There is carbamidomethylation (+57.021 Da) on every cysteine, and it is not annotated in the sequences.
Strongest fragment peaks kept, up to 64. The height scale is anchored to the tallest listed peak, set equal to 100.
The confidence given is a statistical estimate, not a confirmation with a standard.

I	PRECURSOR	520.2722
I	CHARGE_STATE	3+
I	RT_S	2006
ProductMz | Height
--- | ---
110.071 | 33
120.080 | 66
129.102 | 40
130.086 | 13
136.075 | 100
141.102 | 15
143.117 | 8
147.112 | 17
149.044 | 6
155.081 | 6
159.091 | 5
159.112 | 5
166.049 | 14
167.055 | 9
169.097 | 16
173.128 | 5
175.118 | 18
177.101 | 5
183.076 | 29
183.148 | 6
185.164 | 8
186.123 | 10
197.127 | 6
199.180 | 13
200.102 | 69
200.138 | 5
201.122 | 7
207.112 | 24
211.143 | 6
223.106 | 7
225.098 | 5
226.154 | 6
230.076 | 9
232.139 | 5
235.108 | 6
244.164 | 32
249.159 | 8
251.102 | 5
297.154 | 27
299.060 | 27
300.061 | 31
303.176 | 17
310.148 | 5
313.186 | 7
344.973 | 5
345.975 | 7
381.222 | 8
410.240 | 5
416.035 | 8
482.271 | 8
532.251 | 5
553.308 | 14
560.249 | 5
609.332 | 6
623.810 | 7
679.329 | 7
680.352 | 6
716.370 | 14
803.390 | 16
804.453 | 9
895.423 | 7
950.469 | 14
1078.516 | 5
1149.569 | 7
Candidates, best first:
  AQLPAQFSYATHPK (very high)
Chemical formula: C72H107N19O20
Intensity explained: 68%
Backbone bonds with an ion: 11 of 13
Protein match: Coatomer subunit delta (COPdelta, B7GAY9)
Location: 322-335
Measured neutral mass: 1557.795 Da
Matched peaks: 136.075 = Imm-Y; 200.102 = b2; 120.080 = Imm-F; 129.102 = y1-H2O; 110.071 = Imm-H; 244.164 = y2; 183.076 = b2-NH3; 297.154 = internal PAQ; 207.112 = internal FS-CO; 147.112 = y1; 169.097 = internal PA; 141.102 = internal PA-CO; 950.469 = y8; 553.308 = y5; 716.370 = y6; 130.086 = y1-NH3; 381.222 = y3; 482.271 = y4; 1149.569 = y10; 623.810 = y11(2+); 223.106 = internal SY-CO; 313.186 = b3; 226.154 = y2-H2O; 680.352 = y12(2+); 609.332 = b6; 211.143 = internal LP; 235.108 = internal FS; 183.148 = internal LP-CO; 251.102 = internal SY; 310.148 = internal ATH; 410.240 = b4; 1078.516 = y9

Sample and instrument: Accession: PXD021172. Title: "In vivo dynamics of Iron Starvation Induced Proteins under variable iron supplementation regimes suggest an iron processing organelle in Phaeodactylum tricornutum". Derived from Phaeodactylum tricornutum. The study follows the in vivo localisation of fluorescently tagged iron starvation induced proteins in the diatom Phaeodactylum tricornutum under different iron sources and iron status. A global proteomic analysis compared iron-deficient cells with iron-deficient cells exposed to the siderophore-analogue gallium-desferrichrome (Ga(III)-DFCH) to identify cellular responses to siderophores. Conditions of this sample: material: cells. Enzyme used for proteolysis: trypsin. Note that the instrument was Q Exactive Plus.